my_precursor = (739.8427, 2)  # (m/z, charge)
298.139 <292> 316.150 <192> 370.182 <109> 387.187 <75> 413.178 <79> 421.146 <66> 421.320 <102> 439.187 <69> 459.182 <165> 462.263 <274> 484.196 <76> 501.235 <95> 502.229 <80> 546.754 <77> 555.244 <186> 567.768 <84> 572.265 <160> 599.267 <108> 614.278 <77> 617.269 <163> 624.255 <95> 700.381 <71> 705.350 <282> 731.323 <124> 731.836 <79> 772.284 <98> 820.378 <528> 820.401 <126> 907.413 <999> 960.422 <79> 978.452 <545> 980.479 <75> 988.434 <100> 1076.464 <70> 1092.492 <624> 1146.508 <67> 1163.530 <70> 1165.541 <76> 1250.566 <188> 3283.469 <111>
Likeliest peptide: DLSANASDNESLSR - confident
Chemical formula: C57H95N19O27 | Theoretical neutral mass: 1477.6645 Da | Precursor error: +4.3 ppm | Intensity explained: 73% | Bond coverage: 8 of 13 | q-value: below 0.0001 | Protein match: eIF-2-alpha kinase activator gcn1 (gcn1, Q10105) | Location: 345-358 | Measured neutral mass: 1477.671 Da | Order taken from the database: D1-L2, N9-E10, S11-R14
Marked peaks: 907.41 y8; 1092.49 y10; 978.45 y9; 820.38 y7; 298.14 b3-H2O; 705.35 y6; 462.26 y4; 316.15 b3; 1250.57 y12; 555.24 b6-NH3; 617.27 y12-NH3^2; 572.27 b6; 731.32 prec-NH3^2; 501.24 b5; 960.42 y9-H2O; 546.75 y10^2; 484.20 b5-NH3; 387.19 b4; 1163.53 y11; 1146.51 y11-NH3

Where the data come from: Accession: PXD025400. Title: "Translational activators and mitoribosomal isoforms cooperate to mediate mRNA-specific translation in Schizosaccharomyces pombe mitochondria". The sample originates from Schizosaccharomyces pombe 927. Conditions of this sample: material: mitochondria; extract: anti-cMyc immunoprecipitate. Protein cleavage by trypsin. What were the spectra measured on? timsTOF Pro.